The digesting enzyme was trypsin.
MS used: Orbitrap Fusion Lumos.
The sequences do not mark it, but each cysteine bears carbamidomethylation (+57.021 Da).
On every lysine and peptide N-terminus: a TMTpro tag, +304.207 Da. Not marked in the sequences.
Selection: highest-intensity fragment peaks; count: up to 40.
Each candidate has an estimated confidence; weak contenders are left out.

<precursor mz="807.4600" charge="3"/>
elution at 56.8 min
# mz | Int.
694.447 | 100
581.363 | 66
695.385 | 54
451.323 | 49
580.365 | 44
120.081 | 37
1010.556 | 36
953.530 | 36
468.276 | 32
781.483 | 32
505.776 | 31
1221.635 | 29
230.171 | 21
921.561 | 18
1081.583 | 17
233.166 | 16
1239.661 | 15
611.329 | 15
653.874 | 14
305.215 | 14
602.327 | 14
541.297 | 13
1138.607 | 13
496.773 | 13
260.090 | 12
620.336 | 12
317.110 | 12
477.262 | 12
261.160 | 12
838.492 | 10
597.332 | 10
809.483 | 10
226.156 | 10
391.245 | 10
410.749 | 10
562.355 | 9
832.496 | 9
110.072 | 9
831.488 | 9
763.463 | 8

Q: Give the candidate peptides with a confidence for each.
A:
1. YILSGDGAGTLFIIDEK, probability 0.99

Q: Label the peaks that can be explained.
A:
120.08 → F immonium
233.17 → internal LF-28
260.09 → internal SGD
261.16 → internal LF
305.22 → tag ion
317.11 → internal SGDG
451.32 → y1
468.28 → b1
562.36 → y2-18
580.37 → y2
581.36 → b2
694.45 → b3
695.39 → y3
763.46 → b4-18
781.48 → b4
838.49 → b5
921.56 → y5
953.53 → b6
1010.56 → b7
1081.58 → b8
1138.61 → b9
1221.64 → b10-18
1239.66 → b10